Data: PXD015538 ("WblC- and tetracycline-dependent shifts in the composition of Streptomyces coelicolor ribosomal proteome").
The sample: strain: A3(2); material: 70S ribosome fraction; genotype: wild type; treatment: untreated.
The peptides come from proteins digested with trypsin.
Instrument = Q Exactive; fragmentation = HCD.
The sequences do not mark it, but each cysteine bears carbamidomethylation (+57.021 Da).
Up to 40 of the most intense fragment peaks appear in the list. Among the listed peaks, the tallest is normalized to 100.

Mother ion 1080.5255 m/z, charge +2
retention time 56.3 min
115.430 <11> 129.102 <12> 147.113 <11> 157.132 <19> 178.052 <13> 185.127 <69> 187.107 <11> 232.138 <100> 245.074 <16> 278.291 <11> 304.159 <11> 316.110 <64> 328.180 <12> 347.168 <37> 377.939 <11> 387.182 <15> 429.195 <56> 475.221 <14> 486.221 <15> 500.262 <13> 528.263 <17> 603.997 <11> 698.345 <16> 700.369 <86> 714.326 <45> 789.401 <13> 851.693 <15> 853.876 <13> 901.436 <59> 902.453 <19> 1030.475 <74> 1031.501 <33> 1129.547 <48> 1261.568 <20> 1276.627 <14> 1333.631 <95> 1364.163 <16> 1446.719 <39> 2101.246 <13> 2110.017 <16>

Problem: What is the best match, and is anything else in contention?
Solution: LAEDVADLGFVESNPKQDGR, very strong

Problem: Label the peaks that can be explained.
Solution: 232.138 (y(2)); 1333.631 (y(12)); 700.369 (y(6)); 1030.475 (y(9)); 185.127 (b(2)); 316.110 (internal-AED); 901.436 (y(8)); 429.195 (b(4)); 1129.547 (y(10)); 714.326 (b(7)); 1446.719 (y(13)); 347.168 (y(3)); 1031.501 (b(10)); 157.132 (a(2)); 528.263 (b(5)); 245.074 (internal-ED); 1276.627 (y(11)); 475.221 (y(4))

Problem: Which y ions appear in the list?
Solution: y2, y3, y4, y6, y8, y9, y10, y11, y12 and y13.

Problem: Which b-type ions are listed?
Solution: b2, b4, b5, b7 and b10.

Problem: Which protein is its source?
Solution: Translation initiation factor IF-3 (infC, O88060), residues 140 to 159.